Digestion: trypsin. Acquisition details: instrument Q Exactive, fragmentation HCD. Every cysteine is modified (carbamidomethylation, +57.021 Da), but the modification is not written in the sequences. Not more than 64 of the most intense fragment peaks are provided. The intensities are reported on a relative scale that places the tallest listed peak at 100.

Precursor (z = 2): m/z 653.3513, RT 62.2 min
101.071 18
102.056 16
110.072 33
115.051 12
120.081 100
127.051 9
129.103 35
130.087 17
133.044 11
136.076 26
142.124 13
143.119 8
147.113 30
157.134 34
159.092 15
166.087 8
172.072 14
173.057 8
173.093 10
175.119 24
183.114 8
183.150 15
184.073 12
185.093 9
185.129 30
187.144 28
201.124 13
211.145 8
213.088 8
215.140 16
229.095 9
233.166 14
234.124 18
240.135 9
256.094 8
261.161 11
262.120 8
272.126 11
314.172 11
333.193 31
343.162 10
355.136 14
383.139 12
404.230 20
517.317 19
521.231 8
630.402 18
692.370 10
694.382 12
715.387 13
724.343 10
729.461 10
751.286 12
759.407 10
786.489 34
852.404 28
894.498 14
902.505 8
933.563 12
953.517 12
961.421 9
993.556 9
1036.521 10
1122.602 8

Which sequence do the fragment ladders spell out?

Taking the precursor at m/z 653.3513 with its charge of 2+, we get a neutral mass of 1304.688 Da.

In the y series, reading runs from the C-terminus and begins at water plus a proton (19.018):
y1 147.113: +128.095 = K
y2 333.193: +186.080 = W
y3 404.230: +71.037 = A
y4 517.317: +113.087 = L/I
y5 630.402: +113.085 = L/I
y6 729.461: +99.059 = V
y7 786.489: +57.028 = G
y8 933.563: +147.074 = F
MH+ minus the last y ion: 372.13 = residues left unassigned

b series | from N-terminus | start H+ (1.007):
b 115.051: +114.044 = a mass that would fit N, or G + G
b 172.072: +57.021 = G
b 229.095: +57.023 = G

b 229.095 plus y 933.563 differs from the neutral mass plus two protons by 144.04 = a mass that would fit G + S

So far the sequence reads {114.044}GG{144.04}FGVLLAWK, with masses in place of the unread parts. I and L are not distinguished.

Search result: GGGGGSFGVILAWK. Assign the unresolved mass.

Gap 114.044 -> GG (114.043)
Gap 144.04 -> GS (144.053)
Peptide mass: 1304.688 Da (calculated).

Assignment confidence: 0.99
Peak labels: 115.051 b2, 120.081 imm(F), 129.103 y1-H2O, 130.087 y1-NH3, 147.113 y1, 159.092 imm(W), 172.072 b3, 229.095 b4, 333.193 y2, 355.136 b6-H2O, 404.230 y3, 517.317 y4, 630.402 y5, 729.461 y6, 786.489 y7, 933.563 y8
Looks chimeric with: DGVAIGAFAAMER/2 at m/z 654.32, with 173.057 b2, 175.119 y1, 272.126 b3, 343.162 b4, 724.343 y6, 852.404 y8, 1036.521 y10